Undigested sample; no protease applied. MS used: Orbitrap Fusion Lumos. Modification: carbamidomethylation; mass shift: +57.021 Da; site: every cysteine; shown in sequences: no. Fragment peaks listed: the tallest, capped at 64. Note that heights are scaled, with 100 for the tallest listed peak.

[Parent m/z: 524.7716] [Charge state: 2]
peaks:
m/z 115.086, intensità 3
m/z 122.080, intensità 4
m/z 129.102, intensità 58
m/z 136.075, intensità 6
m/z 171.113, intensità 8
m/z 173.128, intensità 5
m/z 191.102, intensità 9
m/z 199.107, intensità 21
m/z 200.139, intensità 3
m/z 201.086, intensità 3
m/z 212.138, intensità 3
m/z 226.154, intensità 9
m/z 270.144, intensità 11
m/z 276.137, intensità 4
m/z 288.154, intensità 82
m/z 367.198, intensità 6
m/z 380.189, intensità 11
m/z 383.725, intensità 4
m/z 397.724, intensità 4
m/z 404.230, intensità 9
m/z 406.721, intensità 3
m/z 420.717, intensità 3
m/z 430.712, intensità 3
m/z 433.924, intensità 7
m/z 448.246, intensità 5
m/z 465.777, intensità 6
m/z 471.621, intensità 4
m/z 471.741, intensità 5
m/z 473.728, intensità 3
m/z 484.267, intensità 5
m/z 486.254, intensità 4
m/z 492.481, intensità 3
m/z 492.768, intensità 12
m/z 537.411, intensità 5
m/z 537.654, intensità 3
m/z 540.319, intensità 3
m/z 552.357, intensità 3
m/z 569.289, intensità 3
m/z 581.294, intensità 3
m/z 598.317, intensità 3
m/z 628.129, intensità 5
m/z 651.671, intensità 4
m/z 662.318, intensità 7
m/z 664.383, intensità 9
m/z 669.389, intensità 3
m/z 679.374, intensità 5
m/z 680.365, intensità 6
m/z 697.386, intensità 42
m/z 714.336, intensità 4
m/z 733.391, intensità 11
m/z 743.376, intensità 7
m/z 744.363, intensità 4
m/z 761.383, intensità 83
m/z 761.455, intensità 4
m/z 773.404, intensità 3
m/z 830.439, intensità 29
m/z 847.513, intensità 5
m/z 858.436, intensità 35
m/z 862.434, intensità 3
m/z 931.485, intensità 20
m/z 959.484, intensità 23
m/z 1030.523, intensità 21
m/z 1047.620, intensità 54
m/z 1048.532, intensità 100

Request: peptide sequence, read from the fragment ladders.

The precursor sits at m/z 524.7716 with charge 2+, so the neutral mass is 1047.529 Da.

y series read C-terminus first; origin at water plus a proton (19.018):
y2 191.102: +172.084 = a gap (could be A + T, in either order)
y3 288.154: +97.052 = P
y(n) 773.404: +485.250 = a stretch that the mass alone does not identify
Step from the last y ion to MH+: 275.13 = a gap (could be F + Q, or K + M(+15.99), in either order)

b series (read from the N-terminus; start 1.007, a proton):
b2 276.137: +275.130 = a gap (could be F + Q, or K + M(+15.99), in either order)
b3 404.230: +128.093 = K
b5 662.318: +258.088 = perhaps E + E
b6 761.383: +99.065 = V
b7 858.436: +97.053 = P
b8 959.484: +101.048 = T
Remaining mass between the last b ion and MH+ - H2O: 71.04 = A

Together the steps give [gap 275.130]K[gap 258.088]VPTA, with each open stretch written as its mass.

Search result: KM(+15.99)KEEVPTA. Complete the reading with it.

The gap of 275.130 is KM(+15.99), calculated 275.130.
The gap of 258.088 is EE, calculated 258.085.
Total: 1047.527 Da calculated, 1047.529 Da from the precursor.

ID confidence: high
Fragment assignments:
* 191.102 = y2
* 288.154 = y3
* 773.404 = y7
* 276.137 = b2
* 404.230 = b3
* 662.318 = b5
* 761.383 = b6
* 858.436 = b7
* 959.484 = b8
* 270.144 = y3-H2O
* 212.138 = b2-CH4SO
* 598.317 = b5-CH4SO
* 697.386 = b6-CH4SO
* 743.376 = b6-H2O
* 744.363 = b6-NH3
* 420.717 = b7-H2O++
* 733.391 = a6
* 830.439 = a7
* 931.485 = a8
* 492.768 = precursor-CH4SO++
* 1048.532 = precursor
* 486.254 = int(KEEV)